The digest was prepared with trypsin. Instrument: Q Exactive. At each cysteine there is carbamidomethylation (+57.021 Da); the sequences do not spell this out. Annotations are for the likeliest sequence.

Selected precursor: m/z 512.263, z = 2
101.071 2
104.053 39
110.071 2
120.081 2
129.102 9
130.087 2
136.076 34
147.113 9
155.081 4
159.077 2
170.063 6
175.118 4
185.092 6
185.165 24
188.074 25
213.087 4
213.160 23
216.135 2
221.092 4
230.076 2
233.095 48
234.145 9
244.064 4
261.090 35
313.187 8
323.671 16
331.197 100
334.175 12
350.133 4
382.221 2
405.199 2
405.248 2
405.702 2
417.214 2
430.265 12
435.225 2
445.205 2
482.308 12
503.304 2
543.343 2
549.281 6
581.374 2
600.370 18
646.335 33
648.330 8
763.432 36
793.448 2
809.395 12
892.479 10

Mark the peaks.
147.11 y1 +K | 234.15 y2 +S | 331.20 y3 +P | 430.27 y4 +V | 600.37 y6 +GL | 763.43 y7 +Y | 382.22 y7^2 | 892.48 y8 +E | 261.09 b2 +ME | 129.10 y1-18 | 130.09 y1-17 | 216.14 y2-18 | 313.19 y3-18 | 233.10 a2 | 185.09 internal-PS | 185.17 internal-LV-28 | 213.16 internal-LV | 221.09 internal-YG | 334.18 internal-YGL | 350.13 internal-EYG | 104.05 immonium M | 136.08 immonium Y

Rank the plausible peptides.
MEYGLVPSK
Confidence in the match: firm, 99%

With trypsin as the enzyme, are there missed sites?
It has none.

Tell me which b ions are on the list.
b2.

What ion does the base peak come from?
That peak, m/z 331.197, is y3: the last 3 residues (PSK), charge 1+.

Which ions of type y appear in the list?
y1, y2, y3, y4, y6, y7 and y8.